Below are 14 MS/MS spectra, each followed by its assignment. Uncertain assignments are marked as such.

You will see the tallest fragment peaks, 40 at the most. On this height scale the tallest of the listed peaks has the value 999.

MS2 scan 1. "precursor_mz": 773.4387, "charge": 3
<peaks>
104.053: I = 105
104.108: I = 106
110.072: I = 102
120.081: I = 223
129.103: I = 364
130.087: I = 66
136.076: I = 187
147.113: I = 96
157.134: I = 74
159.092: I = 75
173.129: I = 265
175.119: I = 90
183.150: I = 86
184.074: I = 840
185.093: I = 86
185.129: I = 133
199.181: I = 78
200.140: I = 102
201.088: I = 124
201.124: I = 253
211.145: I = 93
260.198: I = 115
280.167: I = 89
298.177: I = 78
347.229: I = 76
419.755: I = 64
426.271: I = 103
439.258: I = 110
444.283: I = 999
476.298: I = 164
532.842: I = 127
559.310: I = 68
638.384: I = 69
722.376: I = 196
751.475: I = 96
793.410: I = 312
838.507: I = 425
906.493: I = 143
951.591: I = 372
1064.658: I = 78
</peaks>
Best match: TVAKPILDILAEM[Oxidation]IAYDPSLK as its M+1 isotope [90%]
Modifications: oxidation on M13
Elemental formula: C106H177N23O32S
Explained intensity: 76%
Cleavages seen: 12 of 20
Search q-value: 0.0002
Protein's organism: Neurospora crassa
Stretches of unproven order: T1-V2, A3-D8, A11-M13
Fragment assignments: {"y1": 147.11, "y2": 260.20, "y3": 347.23, "y4": 444.28, "y5": 559.31, "y6": 722.38, "y7": 793.41, "y8": 906.49, "b2": 201.12, "b8": 838.51, "b8++": 419.76, "b9": 951.59, "b9++": 476.30, "b10++": 532.84, "y1-H2O": 129.10, "y1-NH3": 130.09, "y4-H2O": 426.27, "a2": 173.13, "LA-CO internal": 157.13, "PI-CO internal": 183.15, "PS internal": 185.09, "LA internal": 185.13, "AK internal": 200.14, "AE internal": 201.09, "PI internal": 211.15, "PSL-H2O internal": 280.17, "PSL internal": 298.18, "PILD internal": 439.26, "Imm-M": 104.05, "Imm-Y": 136.08}

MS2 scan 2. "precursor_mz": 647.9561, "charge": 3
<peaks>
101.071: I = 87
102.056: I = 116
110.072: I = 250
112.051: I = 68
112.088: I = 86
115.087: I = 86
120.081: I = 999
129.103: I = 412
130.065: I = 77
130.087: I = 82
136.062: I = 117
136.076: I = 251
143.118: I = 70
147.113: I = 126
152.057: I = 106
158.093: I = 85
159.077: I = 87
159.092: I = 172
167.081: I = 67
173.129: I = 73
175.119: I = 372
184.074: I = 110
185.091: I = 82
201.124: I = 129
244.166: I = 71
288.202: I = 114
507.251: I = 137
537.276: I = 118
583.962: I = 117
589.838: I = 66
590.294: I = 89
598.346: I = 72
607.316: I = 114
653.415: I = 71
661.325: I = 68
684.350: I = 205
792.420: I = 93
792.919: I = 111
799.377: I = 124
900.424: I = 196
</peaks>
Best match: SRQSSNTS[Phospho]LTDFNTFR as its M+1 isotope [20%]; alternatively S[Phospho]RQSSNTSLTDFNTFR as its M+1 isotope [20%]; alternatively SRQSSNT[Phospho]SLTDFNTFR as its M+1 isotope [20%]; alternatively SRQS[Phospho]SNTSLTDFNTFR as its M+1 isotope [15%]; alternatively anything else [25%]
The peaks do not settle the modification site.
Fragment assignments, assuming the first: {"y1": 175.12, "y4": 537.28, "y5": 684.35, "y6": 799.38, "y7": 900.42, "y8++": 507.25, "y1-NH3": 158.09, "Imm-Q": 101.07, "Imm-R-NH3": 112.09, "Imm-F": 120.08}

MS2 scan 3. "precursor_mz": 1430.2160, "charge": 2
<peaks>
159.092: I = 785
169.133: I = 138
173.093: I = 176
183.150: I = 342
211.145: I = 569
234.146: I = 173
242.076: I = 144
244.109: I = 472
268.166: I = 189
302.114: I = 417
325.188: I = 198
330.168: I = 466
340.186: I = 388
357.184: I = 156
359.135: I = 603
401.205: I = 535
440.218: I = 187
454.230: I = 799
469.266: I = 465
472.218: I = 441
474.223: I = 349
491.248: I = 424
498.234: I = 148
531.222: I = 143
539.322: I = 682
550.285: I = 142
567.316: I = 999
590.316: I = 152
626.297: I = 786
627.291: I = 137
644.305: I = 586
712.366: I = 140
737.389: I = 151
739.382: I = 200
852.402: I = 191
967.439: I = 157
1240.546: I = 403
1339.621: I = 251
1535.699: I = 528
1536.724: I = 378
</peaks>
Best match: ATLDWGIPLENLPVVSWDDFVQESK as its M+1 isotope [80%]; alternatively ATLDWGIPLEN[Deamidated]LPVVSWDDFVQESK [10%]
The 1 Da shift has two readings: isotope or deamidation.
Protein's organism: Neurospora crassa
Fragment assignments, assuming the first: {"y2": 234.15, "y4": 491.25, "y5": 590.32, "y6": 737.39, "y8": 967.44, "y10": 1240.55, "y11": 1339.62, "b2": 173.09, "b4": 401.21, "b6": 644.31, "y4-NH3": 474.22, "b3-H2O": 268.17, "b6-H2O": 626.30, "b7-H2O": 739.38, "NLP internal": 325.19, "TLD internal": 330.17, "PLE internal": 340.19, "DWG internal": 359.14, "PLEN internal": 454.23, "LDWG internal": 472.22, "PLENL internal": 567.32, "Imm-W": 159.09}

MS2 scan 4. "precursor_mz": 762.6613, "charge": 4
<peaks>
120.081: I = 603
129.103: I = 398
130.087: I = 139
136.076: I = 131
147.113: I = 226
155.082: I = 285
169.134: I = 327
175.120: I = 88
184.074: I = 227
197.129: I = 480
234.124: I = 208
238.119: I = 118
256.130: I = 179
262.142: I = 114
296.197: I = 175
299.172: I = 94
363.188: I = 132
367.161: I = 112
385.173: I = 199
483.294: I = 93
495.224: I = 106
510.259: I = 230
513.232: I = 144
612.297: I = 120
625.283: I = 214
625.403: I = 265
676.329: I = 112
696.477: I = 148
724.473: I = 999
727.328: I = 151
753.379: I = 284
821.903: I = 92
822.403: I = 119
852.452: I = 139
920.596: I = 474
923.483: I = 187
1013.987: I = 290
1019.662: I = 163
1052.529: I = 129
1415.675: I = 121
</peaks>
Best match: KLAIAAGVPVVPGTEGAVDTFEAVKDFTDK as its M+2 isotope [99%]
Modifications: none
Elemental formula: C138H221N33O44
Explained intensity: 86%
Cleavages seen: 15 of 29
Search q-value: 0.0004
Protein's organism: Neurospora crassa
Stretches of unproven order: K1-G7, P9-V10, P12-E15, G16-V18, D19-F21
Fragment assignments: {"y1": 147.11, "y2": 262.14, "y3": 363.19, "y4": 510.26, "y5": 625.28, "y6": 753.38, "y7": 852.45, "y8": 923.48, "y9": 1052.53, "y12": 1415.68, "y15++": 821.90, "y19++": 1013.99, "y19+++": 676.33, "b7": 625.40, "b8": 724.47, "b10": 920.60, "b11": 1019.66, "y1-H2O": 129.10, "y1-NH3": 130.09, "b3-NH3": 296.20, "a8": 696.48, "PG internal": 155.08, "VP-CO internal": 169.13, "VP internal": 197.13, "PGT-H2O internal": 238.12, "PGT internal": 256.13, "AAGV internal": 299.17, "PGTE internal": 385.17, "PGTEGA internal": 513.23, "Imm-F": 120.08, "y15++ M+1": 822.40}

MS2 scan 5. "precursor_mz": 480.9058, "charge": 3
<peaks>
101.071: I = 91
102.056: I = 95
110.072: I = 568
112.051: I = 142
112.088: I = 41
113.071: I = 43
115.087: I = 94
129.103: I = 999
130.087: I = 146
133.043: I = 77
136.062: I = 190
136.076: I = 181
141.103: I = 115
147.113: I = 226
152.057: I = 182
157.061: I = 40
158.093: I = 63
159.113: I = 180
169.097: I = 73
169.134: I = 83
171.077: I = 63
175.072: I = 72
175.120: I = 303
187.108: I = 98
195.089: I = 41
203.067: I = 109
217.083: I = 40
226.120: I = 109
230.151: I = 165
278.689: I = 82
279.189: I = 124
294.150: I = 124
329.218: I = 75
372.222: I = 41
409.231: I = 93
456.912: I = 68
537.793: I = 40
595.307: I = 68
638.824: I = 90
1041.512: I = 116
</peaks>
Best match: VSDSTDKQSVVM[Oxidation]K as its M+1 isotope [65%]; alternatively anything else [35%]
Fragment assignments: {"y1": 147.11, "y2": 294.15, "b2": 187.11, "y1-H2O": 129.10, "y1-NH3": 130.09, "y2-CH4SO": 230.15, "y3-CH4SO": 329.22, "y7-H2O++": 409.23, "b2-H2O": 169.10, "a2": 159.11, "Imm-Q": 101.07}

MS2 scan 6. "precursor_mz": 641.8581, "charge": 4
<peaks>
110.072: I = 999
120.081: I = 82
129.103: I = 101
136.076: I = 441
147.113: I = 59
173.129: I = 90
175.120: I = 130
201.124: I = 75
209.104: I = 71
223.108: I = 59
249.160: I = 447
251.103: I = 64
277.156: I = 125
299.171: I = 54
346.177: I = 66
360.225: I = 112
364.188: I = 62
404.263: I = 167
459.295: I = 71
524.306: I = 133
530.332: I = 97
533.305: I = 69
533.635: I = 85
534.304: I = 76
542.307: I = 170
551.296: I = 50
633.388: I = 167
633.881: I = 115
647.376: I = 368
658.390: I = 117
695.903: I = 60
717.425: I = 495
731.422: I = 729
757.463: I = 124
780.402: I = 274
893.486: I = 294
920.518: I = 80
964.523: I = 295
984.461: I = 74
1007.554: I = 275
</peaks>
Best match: RFAAPSRPLSPLPAHALFNDKTR as its M+2 isotope [90%]
Modifications: none
Elemental formula: C116H184N36O30
Explained intensity: 54%
Cleavages seen: 9 of 22
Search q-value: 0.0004
Protein's organism: Neurospora crassa
Stretches of unproven order: R1-S10, P11-L12, F18-D20, K21-T22
Fragment assignments: {"y1": 175.12, "y3": 404.26, "y6": 780.40, "y7": 893.49, "y8": 964.52, "y9++": 551.30, "b10++": 542.31, "b12++": 647.38, "b13++": 695.90, "b14++": 731.42, "b15+++": 533.64, "b10-H2O++": 533.31, "LS-CO internal": 173.13, "LS internal": 201.12, "AH internal": 209.10, "Imm-H": 110.07, "Imm-F": 120.08}

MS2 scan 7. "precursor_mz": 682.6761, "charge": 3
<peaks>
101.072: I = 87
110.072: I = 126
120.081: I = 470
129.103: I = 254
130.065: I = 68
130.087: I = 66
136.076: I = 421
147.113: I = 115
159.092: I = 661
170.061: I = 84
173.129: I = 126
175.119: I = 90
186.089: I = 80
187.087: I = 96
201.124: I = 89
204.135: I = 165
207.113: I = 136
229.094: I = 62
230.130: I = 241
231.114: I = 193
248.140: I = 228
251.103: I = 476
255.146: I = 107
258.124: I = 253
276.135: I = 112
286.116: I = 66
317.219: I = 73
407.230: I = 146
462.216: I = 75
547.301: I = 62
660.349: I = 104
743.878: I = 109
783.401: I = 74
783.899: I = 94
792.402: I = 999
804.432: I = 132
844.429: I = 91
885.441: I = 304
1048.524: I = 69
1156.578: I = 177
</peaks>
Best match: QFWPSSRPQSPSPSGFPR as its M+1 isotope [90%]
Modifications: none
Elemental formula: C93H133N27O26
Explained intensity: 55%
Cleavages seen: 7 of 17
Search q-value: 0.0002
Protein's organism: Neurospora crassa
Stretches of unproven order: Q1-F2, S5-R7, P8-S10, P11-S12, P13-P17
Fragment assignments: {"y1": 175.12, "y6": 660.35, "y8": 844.43, "y11": 1156.58, "y14++": 743.88, "y15++": 792.40, "y16++": 885.44, "b2": 276.14, "b3": 462.22, "y2-NH3": 255.15, "y15-H2O++": 783.40, "b2-H2O": 258.12, "a1": 101.07, "a2": 248.14, "Imm-F": 120.08, "Imm-W": 159.09, "y15-H2O++ M+1": 783.90}

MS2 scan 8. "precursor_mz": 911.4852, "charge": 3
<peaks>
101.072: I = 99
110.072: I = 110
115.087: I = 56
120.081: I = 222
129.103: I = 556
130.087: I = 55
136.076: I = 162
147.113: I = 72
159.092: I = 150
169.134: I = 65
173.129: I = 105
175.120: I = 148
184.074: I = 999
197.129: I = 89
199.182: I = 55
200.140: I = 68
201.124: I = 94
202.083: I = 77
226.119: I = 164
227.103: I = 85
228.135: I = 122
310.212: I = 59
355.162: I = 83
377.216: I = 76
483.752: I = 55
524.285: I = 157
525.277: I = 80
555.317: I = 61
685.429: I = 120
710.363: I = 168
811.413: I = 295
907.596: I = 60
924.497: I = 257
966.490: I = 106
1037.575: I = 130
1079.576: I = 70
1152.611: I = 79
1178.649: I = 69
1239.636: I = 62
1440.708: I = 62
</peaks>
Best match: SLKPEPEQGLVLSNSDIITWFTTR as its M+1 isotope [98%]
Modifications: none
Elemental formula: C123H195N31O39
Explained intensity: 66%
Cleavages seen: 15 of 23
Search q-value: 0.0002
Protein's organism: Neurospora crassa
Stretches of unproven order: S1-L2, K3-E5, P6-G9, S13-N14
Fragment assignments: {"y1": 175.12, "y3": 377.22, "y4": 524.29, "y5": 710.36, "y6": 811.41, "y7": 924.50, "y8": 1037.58, "y9": 1152.61, "y10": 1239.64, "y12": 1440.71, "b2": 201.12, "b5": 555.32, "b9": 966.49, "b9++": 483.75, "b10": 1079.58, "b11": 1178.65, "a2": 173.13, "SN-H2O internal": 184.07, "SN internal": 202.08, "PE internal": 227.10, "PEQ internal": 355.16, "Imm-Q": 101.07, "Imm-F": 120.08, "Imm-W": 159.09}

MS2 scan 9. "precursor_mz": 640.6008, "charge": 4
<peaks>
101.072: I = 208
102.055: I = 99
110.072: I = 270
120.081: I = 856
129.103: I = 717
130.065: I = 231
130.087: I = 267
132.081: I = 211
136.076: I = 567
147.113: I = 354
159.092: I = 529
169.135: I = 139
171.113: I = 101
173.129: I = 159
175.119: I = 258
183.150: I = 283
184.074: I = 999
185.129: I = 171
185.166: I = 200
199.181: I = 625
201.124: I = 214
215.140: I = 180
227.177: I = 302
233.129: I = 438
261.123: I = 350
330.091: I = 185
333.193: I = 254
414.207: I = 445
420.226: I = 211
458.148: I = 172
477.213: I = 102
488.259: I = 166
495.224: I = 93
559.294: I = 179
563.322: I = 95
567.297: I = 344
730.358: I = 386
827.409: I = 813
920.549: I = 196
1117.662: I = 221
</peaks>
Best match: LINDTVGWVLHSALLVPYFSWK as its M+1 isotope [85%]; alternatively anything else [15%]
Modifications: none
Elemental formula: C125H184N28O30
Explained intensity: 66%
Cleavages seen: 7 of 21
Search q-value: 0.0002
Protein's organism: Neurospora crassa
Stretches of unproven order: N3-V16
Fragment assignments: {"y1": 147.11, "y2": 333.19, "y3": 420.23, "y4": 567.30, "y5": 730.36, "y6": 827.41, "y6++": 414.21, "b2": 227.18, "y1-H2O": 129.10, "y1-NH3": 130.09, "a2": 199.18, "TV-CO internal": 173.13, "AL internal": 185.13, "TV internal": 201.12, "PY-CO internal": 233.13, "PY internal": 261.12, "PYFS internal": 495.22, "Imm-H": 110.07, "Imm-F": 120.08, "Imm-Y": 136.08, "Imm-W": 159.09}

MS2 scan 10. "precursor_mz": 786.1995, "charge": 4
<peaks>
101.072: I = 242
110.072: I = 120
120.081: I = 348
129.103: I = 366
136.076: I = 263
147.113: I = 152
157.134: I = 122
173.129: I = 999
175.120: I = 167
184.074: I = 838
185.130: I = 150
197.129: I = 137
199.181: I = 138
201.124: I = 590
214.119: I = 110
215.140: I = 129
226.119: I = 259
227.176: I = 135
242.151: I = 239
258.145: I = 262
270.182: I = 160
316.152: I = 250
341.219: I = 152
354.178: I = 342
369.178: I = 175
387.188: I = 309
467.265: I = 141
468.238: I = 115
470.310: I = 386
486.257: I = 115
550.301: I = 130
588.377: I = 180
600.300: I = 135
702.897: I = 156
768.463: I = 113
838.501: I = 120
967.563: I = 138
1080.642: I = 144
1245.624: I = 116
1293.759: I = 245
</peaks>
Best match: TVDAVNPQQITVGVLALQGGVIEHISLLQK as its M+1 isotope [85%]; alternatively anything else [15%]
Modifications: none
Elemental formula: C140H238N38O43
Explained intensity: 72%
Cleavages seen: 10 of 29
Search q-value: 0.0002
Protein's organism: Neurospora crassa
Stretches of unproven order: T1-V2, P7-Q18, G19-V21, E23-I25, S26-Q29
Fragment assignments: {"y1": 147.11, "y5": 588.38, "y8": 967.56, "y9": 1080.64, "y12": 1293.76, "b2": 201.12, "b3": 316.15, "b4": 387.19, "b5": 486.26, "b6": 600.30, "y1-H2O": 129.10, "y2-NH3": 258.15, "y13-NH3++": 702.90, "b4-H2O": 369.18, "a2": 173.13, "LA-CO internal": 157.13, "LA internal": 185.13, "IT-H2O internal": 197.13, "LL-CO internal": 199.18, "VN internal": 214.12, "IT internal": 215.14, "PQ internal": 226.12, "LL internal": 227.18, "QI internal": 242.15, "GVL internal": 270.18, "GVLA internal": 341.22, "PQQ internal": 354.18, "PQQI internal": 467.27, "Imm-Q": 101.07, "Imm-H": 110.07}

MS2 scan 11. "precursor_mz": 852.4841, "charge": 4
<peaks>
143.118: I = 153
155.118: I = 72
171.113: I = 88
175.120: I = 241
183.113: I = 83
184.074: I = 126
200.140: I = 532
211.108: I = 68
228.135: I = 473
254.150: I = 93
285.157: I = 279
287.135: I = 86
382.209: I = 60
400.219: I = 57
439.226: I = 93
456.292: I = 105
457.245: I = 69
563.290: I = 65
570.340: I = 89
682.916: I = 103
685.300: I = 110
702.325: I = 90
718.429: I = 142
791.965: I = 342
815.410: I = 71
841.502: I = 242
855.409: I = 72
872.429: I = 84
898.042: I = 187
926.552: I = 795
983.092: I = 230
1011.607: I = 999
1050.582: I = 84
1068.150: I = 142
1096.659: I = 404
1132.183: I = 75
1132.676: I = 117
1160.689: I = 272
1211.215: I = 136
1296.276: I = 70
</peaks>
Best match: NLGMGSAAIGLTGAGIGIGLVFAALLNGVARNPALR as its M+1 isotope [99%]
Modifications: none
Elemental formula: C151H257N45O42S
Explained intensity: 91%
Cleavages seen: 21 of 35
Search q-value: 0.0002
Protein's organism: Neurospora crassa
Stretches of unproven order: N1-L2, M4-A8, A24-R31, P33-L35
Fragment assignments: {"y1": 175.12, "y4": 456.29, "y5": 570.34, "y13++": 682.92, "y14++": 718.43, "y15++": 791.97, "y16++": 841.50, "y17++": 898.04, "y18++": 926.55, "y19++": 983.09, "y20++": 1011.61, "y21++": 1068.15, "y22++": 1096.66, "y23++": 1132.18, "y24++": 1160.69, "y25++": 1211.22, "y27++": 1296.28, "b2": 228.14, "b3": 285.16, "b8": 702.33, "b9": 815.41, "b10": 872.43, "y10-NH3": 1050.58, "b2-NH3": 211.11, "b8-NH3": 685.30, "b10-NH3": 855.41, "a2": 200.14, "LG-CO internal": 143.12, "LG internal": 171.11, "GSAA internal": 287.14, "y23++ M+1": 1132.68}

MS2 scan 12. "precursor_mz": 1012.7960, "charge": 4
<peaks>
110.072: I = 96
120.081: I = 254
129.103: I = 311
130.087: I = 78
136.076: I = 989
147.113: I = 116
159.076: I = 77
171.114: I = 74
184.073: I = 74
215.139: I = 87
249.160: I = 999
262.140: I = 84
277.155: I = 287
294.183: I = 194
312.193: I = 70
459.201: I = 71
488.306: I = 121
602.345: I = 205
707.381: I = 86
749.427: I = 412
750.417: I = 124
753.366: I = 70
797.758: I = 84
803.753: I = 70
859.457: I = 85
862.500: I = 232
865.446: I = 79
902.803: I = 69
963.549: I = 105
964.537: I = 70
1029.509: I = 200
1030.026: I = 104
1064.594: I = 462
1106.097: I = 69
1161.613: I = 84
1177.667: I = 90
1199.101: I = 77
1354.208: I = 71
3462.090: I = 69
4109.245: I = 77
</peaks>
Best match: YLPTLC[Carbamidomethyl]ANLLKPITSSPTHGFTLASNALTTIFNLLDK as its M+2 isotope [55%]; alternatively YLPTLC[Carbamidomethyl]ANLLKPITSSPTHGFTLASN[Deamidated]ALTTIFNLLDK as its M+1 isotope [20%]; alternatively YLPTLC[Carbamidomethyl]AN[Deamidated]LLKPITSSPTHGFTLASNALTTIFNLLDK as its M+1 isotope [15%]
The 1 Da shift has two readings: isotope or deamidation.
Protein's organism: Neurospora crassa
Fragment assignments, assuming the first: {"y1": 147.11, "y2": 262.14, "y4": 488.31, "y5": 602.35, "y6": 749.43, "y7": 862.50, "y8": 963.55, "y9": 1064.59, "y10": 1177.67, "b2": 277.16, "y1-H2O": 129.10, "y1-NH3": 130.09, "y16-NH3++": 859.46, "y19-NH3++": 1030.03, "b9-NH3": 1029.51, "a2": 249.16, "AS internal": 159.08, "TL internal": 215.14, "LPT-H2O internal": 294.18, "LPT internal": 312.19, "LC[Carbamidomethyl]AN internal": 459.20, "Imm-H": 110.07, "Imm-F": 120.08, "Imm-Y": 136.08}

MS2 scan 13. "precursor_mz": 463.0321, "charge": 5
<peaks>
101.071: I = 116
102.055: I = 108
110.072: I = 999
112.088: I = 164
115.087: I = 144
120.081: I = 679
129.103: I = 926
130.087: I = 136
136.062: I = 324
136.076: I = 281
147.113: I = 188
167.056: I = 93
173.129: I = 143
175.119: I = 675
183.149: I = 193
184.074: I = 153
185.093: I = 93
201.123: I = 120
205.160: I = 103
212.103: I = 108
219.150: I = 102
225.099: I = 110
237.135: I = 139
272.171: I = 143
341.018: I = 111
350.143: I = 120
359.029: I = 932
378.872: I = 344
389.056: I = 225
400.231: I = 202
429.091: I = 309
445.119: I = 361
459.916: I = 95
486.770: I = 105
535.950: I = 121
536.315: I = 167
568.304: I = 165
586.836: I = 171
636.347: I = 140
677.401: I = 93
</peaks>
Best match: IVHVS[Phospho]TSSSC[Carbamidomethyl]TAQRPPHLPR as its M+1 isotope [30%]; alternatively IVHVSTS[Phospho]SSC[Carbamidomethyl]TAQRPPHLPR as its M+1 isotope [5%]; alternatively IVHVSTSS[Phospho]SC[Carbamidomethyl]TAQRPPHLPR as its M+1 isotope [5%]; alternatively anything else [60%]
The peaks do not settle the modification site.
Fragment assignments, assuming the first: {"y1": 175.12, "y2": 272.17, "y9++": 536.32, "y10++": 586.84, "Imm-Q": 101.07, "Imm-H": 110.07, "Imm-R-NH3": 112.09}

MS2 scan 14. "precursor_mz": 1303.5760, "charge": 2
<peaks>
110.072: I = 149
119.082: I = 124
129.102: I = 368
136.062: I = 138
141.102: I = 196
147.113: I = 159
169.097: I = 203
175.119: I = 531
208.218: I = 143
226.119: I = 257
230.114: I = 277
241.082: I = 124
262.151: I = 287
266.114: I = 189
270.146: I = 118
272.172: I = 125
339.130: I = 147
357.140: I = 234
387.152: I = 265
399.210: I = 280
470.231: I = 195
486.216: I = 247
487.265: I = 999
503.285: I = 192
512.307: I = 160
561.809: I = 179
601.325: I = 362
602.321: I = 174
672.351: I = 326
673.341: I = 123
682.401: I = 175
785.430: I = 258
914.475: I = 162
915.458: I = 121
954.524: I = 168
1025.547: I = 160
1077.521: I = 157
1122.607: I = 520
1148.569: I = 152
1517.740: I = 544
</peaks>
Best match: ADSTLS[Phospho]DGM[Oxidation]LPGSQAYELANPQSR as its M+2 isotope [40%]; alternatively ADST[Phospho]LSDGM[Oxidation]LPGSQAYELANPQSR as its M+2 isotope [30%]; alternatively ADS[Phospho]TLSDGM[Oxidation]LPGSQAYELANPQSR as its M+2 isotope [15%]
The peaks do not settle the modification site.
Protein's organism: Neurospora crassa
Fragment assignments, assuming the first: {"y1": 175.12, "y2": 262.15, "y4": 487.27, "y6": 672.35, "y7": 785.43, "y8": 914.48, "y9": 1077.52, "y10": 1148.57, "y14": 1517.74, "y12-H2O++": 673.34, "b4-H2O": 357.14, "b5-H2O": 470.23, "PQ internal": 226.12}

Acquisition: The sample was prepared from Neurospora crassa. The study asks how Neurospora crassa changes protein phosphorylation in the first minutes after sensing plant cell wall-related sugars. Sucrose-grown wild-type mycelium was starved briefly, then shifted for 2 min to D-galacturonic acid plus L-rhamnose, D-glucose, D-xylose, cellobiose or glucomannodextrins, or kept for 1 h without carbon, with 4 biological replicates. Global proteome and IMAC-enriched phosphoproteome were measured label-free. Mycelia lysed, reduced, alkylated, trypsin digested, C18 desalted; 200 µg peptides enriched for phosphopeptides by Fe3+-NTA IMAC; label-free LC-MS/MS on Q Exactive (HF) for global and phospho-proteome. Digestion was done with trypsin.